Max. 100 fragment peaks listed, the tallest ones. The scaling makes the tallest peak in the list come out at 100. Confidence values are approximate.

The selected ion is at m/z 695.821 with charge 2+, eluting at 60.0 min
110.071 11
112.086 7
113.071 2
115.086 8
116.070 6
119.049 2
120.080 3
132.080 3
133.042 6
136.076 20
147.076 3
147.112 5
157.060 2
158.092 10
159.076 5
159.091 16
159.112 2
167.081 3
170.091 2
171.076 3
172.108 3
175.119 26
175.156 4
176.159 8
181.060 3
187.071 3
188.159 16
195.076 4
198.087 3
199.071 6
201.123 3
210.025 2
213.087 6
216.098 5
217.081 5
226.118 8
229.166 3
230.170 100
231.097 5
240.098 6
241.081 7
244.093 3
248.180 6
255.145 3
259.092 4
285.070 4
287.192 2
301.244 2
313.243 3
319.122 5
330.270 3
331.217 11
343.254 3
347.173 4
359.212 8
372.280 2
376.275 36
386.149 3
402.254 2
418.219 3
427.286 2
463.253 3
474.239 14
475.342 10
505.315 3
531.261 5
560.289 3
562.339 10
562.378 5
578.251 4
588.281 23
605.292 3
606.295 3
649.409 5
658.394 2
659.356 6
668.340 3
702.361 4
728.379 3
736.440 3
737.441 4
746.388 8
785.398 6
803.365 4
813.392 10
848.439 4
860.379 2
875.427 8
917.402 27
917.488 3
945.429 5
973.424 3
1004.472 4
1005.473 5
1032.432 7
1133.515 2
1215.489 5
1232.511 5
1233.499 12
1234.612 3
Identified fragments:
m/z 175.119: y1
m/z 418.219: y3
m/z 578.251: y4
m/z 803.365: y6
m/z 860.379: y7
m/z 917.402: y8
m/z 1032.432: y9
m/z 359.212: b1
m/z 474.239: b2
m/z 531.261: b3
m/z 588.281: b4
m/z 813.392: b6
m/z 973.424: b7
m/z 158.092: y1-NH3
m/z 331.217: a1
m/z 560.289: a4
m/z 785.398: a6
m/z 945.429: a7
m/z 386.149: internal PQC(cam)
m/z 112.086: immonium R-NH3
m/z 133.042: immonium C(cam)
m/z 159.091: immonium W
m/z 230.170: tag ion
Possible sequences:
1) (tmt)-EDGGPQC(cam)WGR | 99%
Modifications: a TMT 6/10/11-plex tag on the N-terminus and carbamidomethylation on C7; Intensity explained: 43%; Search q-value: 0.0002; Source protein: Protein FAM98C (FAM98C, Q17RN3); Neutral mass: 1389.627 Da

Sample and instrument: The sample was sourced from Homo sapiens. Sample details: strain: KKU-100; material: biliary tract cancer cells; extract: whole proteome. The sample was digested using trypsin. MS instrument: Q Exactive.